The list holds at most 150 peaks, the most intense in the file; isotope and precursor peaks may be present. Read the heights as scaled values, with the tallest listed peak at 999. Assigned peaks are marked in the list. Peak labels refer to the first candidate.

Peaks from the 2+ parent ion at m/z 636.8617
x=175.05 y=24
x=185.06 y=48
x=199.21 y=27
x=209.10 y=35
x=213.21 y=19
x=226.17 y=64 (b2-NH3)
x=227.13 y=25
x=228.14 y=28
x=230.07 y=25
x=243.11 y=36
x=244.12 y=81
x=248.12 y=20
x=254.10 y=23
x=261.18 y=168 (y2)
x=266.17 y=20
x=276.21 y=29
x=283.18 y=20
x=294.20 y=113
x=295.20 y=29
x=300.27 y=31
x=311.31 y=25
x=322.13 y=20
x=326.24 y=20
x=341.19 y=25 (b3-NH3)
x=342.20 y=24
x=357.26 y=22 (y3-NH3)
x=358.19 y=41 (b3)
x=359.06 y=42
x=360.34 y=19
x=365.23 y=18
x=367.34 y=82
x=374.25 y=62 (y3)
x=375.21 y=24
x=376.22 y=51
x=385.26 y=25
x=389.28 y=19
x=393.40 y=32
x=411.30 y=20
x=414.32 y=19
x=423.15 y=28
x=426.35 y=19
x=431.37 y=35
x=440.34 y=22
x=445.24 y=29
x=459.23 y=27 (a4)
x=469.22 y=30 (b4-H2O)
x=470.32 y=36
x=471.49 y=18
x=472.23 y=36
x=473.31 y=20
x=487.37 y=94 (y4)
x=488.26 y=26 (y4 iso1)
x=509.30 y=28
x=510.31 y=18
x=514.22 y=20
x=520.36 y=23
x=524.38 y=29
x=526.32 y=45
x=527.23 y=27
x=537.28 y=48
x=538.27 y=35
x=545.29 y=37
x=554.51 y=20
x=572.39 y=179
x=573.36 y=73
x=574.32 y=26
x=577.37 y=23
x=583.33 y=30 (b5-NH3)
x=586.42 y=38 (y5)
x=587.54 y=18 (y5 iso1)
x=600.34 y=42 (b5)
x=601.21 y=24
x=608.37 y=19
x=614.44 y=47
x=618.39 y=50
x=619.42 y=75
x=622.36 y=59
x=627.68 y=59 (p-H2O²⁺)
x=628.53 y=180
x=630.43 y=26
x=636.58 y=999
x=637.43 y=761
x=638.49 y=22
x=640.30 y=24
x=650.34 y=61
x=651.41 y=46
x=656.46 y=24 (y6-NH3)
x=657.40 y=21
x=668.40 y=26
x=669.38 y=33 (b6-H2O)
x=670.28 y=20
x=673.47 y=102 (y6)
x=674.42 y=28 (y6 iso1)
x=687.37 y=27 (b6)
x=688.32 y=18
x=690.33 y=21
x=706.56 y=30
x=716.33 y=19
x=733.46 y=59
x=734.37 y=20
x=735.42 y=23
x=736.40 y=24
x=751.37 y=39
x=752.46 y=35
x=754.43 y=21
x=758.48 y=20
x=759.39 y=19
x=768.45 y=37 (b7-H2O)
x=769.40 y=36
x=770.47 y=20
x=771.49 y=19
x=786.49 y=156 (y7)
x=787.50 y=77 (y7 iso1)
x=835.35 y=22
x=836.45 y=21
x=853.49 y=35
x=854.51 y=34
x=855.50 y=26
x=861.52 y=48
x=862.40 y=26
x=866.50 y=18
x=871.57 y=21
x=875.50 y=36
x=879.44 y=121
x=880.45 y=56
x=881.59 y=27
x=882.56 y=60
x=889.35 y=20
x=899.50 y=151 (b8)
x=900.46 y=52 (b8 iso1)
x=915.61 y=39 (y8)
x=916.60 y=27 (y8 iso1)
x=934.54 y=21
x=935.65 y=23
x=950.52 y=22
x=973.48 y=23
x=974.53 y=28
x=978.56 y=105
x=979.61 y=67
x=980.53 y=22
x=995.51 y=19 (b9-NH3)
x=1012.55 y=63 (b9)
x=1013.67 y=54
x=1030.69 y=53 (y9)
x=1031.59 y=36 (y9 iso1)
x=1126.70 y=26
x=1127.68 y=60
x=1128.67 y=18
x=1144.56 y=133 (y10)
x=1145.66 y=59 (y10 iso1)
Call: KNDEISVLINK
ID confidence: 0.99
Mods: none; Chemical formula: C55H97N15O19; Precursor error: +0.3 ppm; Intensity explained: 24%; Bond coverage: 9 of 10; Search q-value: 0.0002; Order not fixed by the main ion series: N10-K11

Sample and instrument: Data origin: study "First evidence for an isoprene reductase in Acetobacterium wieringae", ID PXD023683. Conditions of this sample: organism: enrichment culture (Acetobacterium wieringae and Comamonas sp.); material: cells; medium: H2/bicarbonate minimal medium; treatment: no isoprene; time: 10 days. Digest: trypsin. The spectra come from Orbitrap Fusion Lumos, and fragmentation was by HCD. MS2 resolution: low (0.5 m/z tolerance).